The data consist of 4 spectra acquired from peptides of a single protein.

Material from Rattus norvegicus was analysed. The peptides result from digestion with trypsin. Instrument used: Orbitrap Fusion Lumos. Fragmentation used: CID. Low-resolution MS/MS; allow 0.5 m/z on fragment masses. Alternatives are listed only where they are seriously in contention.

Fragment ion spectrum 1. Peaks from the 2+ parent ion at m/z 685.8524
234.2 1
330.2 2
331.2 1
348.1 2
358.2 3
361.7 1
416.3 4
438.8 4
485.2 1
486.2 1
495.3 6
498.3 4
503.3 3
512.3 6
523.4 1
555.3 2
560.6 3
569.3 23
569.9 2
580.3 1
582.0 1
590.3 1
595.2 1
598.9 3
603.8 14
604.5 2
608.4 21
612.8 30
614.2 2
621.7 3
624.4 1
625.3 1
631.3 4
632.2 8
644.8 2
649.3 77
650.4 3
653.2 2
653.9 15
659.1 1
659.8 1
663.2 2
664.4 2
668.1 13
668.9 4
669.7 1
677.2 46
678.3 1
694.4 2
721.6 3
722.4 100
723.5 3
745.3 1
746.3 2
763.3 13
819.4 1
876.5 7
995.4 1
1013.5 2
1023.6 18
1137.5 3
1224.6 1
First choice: [+229.1629]-QHLNPGFNSQ (0.99)
Ion assignments:
y2 234.2
y3 348.1
b1 358.2
y9-H2O++ 498.3
b7++ 512.3
b8++ 569.3
b9-H2O++ 603.8
b3 608.4
b9++ 612.8
y6-H2O 631.3
y6-NH3 632.2
y6 649.3
y6 iso1 650.4
prec-H2O++ 677.2
b4 722.4
b4 iso1 723.5
y7-NH3 746.3
y7 763.3
b5 819.4
b7 1023.6
b8 1137.5

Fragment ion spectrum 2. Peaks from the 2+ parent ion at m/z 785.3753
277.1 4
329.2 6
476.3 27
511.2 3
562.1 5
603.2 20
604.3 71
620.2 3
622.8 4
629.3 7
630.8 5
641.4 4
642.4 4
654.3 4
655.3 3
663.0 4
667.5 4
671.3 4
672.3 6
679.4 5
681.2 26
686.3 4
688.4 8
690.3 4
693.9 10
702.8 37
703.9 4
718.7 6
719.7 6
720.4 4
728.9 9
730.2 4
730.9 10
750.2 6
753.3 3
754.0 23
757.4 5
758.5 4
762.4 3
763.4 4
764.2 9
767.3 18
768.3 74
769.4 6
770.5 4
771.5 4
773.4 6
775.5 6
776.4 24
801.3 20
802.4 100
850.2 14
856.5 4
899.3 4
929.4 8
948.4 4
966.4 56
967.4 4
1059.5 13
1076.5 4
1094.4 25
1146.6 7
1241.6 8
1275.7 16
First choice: [+229.1629]-VFQPTPC[+57.0215]SEEF (0.99)
Ion assignments:
y2-H2O 277.1
b1 329.2
b2 476.3
y4 511.2
b3 604.3
y5 671.3
y6-H2O 750.2
y6 768.3
y6 iso1 769.4
prec-H2O++ 776.4
b5 802.4
y8-H2O 948.4
y8 966.4
y8 iso1 967.4
b7 1059.5
y9-H2O 1076.5
y9 1094.4
b8 1146.6
y10 1241.6
b9 1275.7

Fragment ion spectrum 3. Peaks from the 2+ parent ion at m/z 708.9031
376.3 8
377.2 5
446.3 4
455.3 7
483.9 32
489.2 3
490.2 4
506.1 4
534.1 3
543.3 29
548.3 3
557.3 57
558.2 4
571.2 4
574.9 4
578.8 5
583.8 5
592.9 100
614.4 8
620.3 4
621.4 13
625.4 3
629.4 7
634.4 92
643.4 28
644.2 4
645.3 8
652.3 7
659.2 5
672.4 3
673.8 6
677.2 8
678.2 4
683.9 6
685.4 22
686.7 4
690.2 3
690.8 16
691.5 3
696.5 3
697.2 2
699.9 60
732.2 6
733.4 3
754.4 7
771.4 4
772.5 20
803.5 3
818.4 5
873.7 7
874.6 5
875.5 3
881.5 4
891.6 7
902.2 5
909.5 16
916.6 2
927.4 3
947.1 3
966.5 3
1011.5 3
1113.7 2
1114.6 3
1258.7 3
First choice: [+229.1629]-ASLLASHGFATL (0.99)
Ion assignments:
b8++ 483.9
y5-H2O 490.2
b9++ 557.3
b10++ 592.9
b4 614.4
b11-H2O++ 634.4
b11++ 643.4
y6 645.3
b5 685.4
prec-H2O++ 699.9
b6-H2O 754.4
b6 772.5
y8 803.5
a7 881.5
b7-H2O 891.6
b7 909.5
y9 916.6
b8 966.5
y10-H2O 1011.5
b9 1113.7

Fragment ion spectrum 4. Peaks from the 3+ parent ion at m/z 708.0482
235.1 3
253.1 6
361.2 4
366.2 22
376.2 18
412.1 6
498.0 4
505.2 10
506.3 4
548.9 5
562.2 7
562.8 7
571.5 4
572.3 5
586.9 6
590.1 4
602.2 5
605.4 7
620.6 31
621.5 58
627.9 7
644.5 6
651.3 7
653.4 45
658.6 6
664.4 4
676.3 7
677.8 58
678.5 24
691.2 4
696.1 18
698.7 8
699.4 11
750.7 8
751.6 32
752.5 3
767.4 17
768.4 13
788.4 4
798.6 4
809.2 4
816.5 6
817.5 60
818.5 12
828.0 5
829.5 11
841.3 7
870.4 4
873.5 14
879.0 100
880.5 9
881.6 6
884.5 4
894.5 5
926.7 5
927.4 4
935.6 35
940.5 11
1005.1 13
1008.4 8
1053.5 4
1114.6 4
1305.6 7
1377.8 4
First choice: [+229.1629]-MPFVIPSINWGGEVIPH (0.99)
Ion assignments:
y2-H2O 235.1
y2 253.1
b1 361.2
y3 366.2
y9++ 505.2
b8-H2O++ 548.9
y6 651.3
y12++ 653.4
y14-H2O++ or y14-NH3++ 750.7
b5 817.5
b5 iso1 818.5
b13++ 829.5
b14++ 879.0
y8 894.5
b15++ 935.6
y9 1008.4
b8 1114.6
y12 1305.6

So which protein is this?
Bile acid-CoA:amino acid N-acyltransferase (Baat, Q63276).

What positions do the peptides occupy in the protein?
ASLLASHGFATL (178-189), VFQPTPCSEEF (274-284), MPFVIPSINWGGEVIPH (377-393), QHLNPGFNSQ (410-419).

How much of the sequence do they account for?
covered=50; length=420 residues; coverage=12%